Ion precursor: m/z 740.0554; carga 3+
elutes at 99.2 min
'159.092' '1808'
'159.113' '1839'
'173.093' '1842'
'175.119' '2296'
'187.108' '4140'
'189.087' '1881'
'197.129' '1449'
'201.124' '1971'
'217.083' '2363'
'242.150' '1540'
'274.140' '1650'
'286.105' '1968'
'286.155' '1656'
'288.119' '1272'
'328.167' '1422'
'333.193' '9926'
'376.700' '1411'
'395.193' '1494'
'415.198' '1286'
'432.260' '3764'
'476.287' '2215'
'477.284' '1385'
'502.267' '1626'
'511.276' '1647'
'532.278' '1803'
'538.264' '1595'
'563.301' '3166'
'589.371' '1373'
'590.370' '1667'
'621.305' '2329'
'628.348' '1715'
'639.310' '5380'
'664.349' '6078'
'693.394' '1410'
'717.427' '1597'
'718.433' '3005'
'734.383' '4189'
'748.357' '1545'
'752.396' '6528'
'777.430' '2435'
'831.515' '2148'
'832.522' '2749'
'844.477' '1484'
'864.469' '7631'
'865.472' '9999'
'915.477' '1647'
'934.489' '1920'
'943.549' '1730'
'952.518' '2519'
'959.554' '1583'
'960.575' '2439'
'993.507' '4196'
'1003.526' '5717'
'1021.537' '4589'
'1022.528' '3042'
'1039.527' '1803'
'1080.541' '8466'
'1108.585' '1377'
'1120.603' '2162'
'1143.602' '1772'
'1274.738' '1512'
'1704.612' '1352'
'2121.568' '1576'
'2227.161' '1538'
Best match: TADLHTLISSVSESLTMVWK (secure, 99%)
Chemical formula: C98H160N24O32S; Calculated mass: 2217.1351 Da; Backbone bonds with an ion: 15 of 19
Explained peaks:
'159.092' '1808' imm W
'159.113' '1839' int SV-CO
'173.093' '1842' b(2)
'175.119' '2296' unknown
'187.108' '4140' int SV
'189.087' '1881' int SE-CO
'197.129' '1449' unknown
'201.124' '1971' int IS
'217.083' '2363' int SE
'242.150' '1540' unknown
'274.140' '1650' int SSV
'286.105' '1968' unknown
'286.155' '1656' int VW
'288.119' '1272' b(3)
'328.167' '1422' unknown
'333.193' '9926' y(2)
'376.700' '1411' b(7)++
'395.193' '1494' unknown
'415.198' '1286' unknown
'432.260' '3764' y(3)
'476.287' '2215' unknown
'477.284' '1385' unknown
'502.267' '1626' unknown
'511.276' '1647' b(10)-H2O++
'532.278' '1803' unknown
'538.264' '1595' b(5)
'563.301' '3166' y(4)
'589.371' '1373' unknown
'590.370' '1667' unknown
'621.305' '2329' b(6)-H2O
'628.348' '1715' unknown
'639.310' '5380' b(6)
'664.349' '6078' y(5)
'693.394' '1410' unknown
'717.427' '1597' unknown
'718.433' '3005' unknown
'734.383' '4189' precursor-NH3+++
'748.357' '1545' unknown
'752.396' '6528' b(7)
'777.430' '2435' y(6)
'831.515' '2148' unknown
'832.522' '2749' unknown
'844.477' '1484' unknown
'864.469' '7631' y(7)
'865.472' '9999' b(8)
'915.477' '1647' unknown
'934.489' '1920' b(9)-H2O
'943.549' '1730' unknown
'952.518' '2519' b(9)
'959.554' '1583' unknown
'960.575' '2439' unknown
'993.507' '4196' y(8)
'1003.526' '5717' unknown
'1021.537' '4589' b(10)-H2O
'1022.528' '3042' unknown
'1039.527' '1803' unknown
'1080.541' '8466' y(9)
'1108.585' '1377' unknown
'1120.603' '2162' b(11)-H2O
'1143.602' '1772' unknown
'1274.738' '1512' unknown
'1704.612' '1352' unknown
'2121.568' '1576' unknown
'2227.161' '1538' unknown

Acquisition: Cleaved with trypsin. Frag. method: HCD.